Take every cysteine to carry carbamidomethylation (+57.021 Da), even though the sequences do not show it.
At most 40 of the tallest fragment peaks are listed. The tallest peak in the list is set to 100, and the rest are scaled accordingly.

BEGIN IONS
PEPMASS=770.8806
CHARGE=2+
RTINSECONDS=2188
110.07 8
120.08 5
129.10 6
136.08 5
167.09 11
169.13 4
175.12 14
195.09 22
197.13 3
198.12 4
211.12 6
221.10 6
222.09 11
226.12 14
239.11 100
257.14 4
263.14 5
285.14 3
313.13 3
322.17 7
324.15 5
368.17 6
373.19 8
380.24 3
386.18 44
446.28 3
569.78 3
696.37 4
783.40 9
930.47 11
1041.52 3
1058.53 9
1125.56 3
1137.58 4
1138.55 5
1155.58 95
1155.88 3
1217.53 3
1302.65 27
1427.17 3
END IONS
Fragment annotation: 110.07 (imm H), 120.08 (imm F), 136.08 (imm Y), 175.12 (y1+), 198.12 (int PQ-CO), 211.12 (a2+), 221.10 (b2-H2O+), 226.12 (int PQ), 239.11 (b2+), 257.14 (int HF-CO), 285.14 (int HF), 368.17 (b3-H2O+), 373.19 (int FPQ), 386.18 (b3+), 569.78 (y10-NH3++), 696.37 (y6+), 783.40 (y7+), 930.47 (y8+), 1058.53 (y9+), 1137.58 (y10-H2O+), 1138.55 (y10-NH3+), 1155.58 (y10+), 1302.65 (y11+)
Candidate peptides: {"THFPQFSYSASIR": "99%"}
Modified residues: none
Elemental formula: C71H101N19O20
Precursor error: -0.2 ppm
Precursor neutral mass: 1539.747 Da
Order not shown by the fragments: T1-H2, Y8-I12

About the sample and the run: Frag. method: HCD. Material: synthetic peptides.